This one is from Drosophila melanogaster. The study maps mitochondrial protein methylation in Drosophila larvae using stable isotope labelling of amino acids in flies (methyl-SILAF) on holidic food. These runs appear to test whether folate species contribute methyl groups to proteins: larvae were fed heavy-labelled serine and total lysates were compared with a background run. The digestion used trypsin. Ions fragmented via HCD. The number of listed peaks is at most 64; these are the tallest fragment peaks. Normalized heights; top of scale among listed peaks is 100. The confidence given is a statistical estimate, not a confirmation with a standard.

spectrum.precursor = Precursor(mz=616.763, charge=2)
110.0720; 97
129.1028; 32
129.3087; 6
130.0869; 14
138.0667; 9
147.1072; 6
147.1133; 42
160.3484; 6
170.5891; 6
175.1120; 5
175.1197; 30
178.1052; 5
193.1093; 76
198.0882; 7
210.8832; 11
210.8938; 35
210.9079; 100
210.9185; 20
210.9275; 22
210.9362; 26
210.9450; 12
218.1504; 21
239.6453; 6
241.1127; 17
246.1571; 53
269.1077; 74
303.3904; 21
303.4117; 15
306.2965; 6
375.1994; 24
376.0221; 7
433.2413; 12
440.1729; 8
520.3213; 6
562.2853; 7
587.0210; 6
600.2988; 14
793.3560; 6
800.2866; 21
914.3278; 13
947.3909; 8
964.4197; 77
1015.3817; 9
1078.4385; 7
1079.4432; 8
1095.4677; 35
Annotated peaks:
- imm H, 110.0720
- y1-H2O, 129.1028
- y1-NH3, 130.0869
- y1, 147.1133
- y2, 218.1504
- a2, 241.1127
- b2, 269.1077
- y4, 433.2413
- b4, 440.1729
- y5, 562.2853
- y7, 793.3560
- b7, 800.2866
- b8, 914.3278
- y9-NH3, 947.3909
- y9, 964.4197
- b9, 1015.3817
- y10-NH3, 1078.4385
- y10-NH3+i, 1079.4432
- y10, 1095.4677
Peptide candidates:
1) HMGNC(+57.02)AENTAK: near certain
Mods: carbamidomethylation on C5 | Chemical formula: C47H77N17O18S2 | Matched intensity: 48% | Bonds covered: 8 of 10 | Species: Drosophila melanogaster | Termini: one end was not made by the enzyme | Stretches of unproven order: G3-N4, C5-A6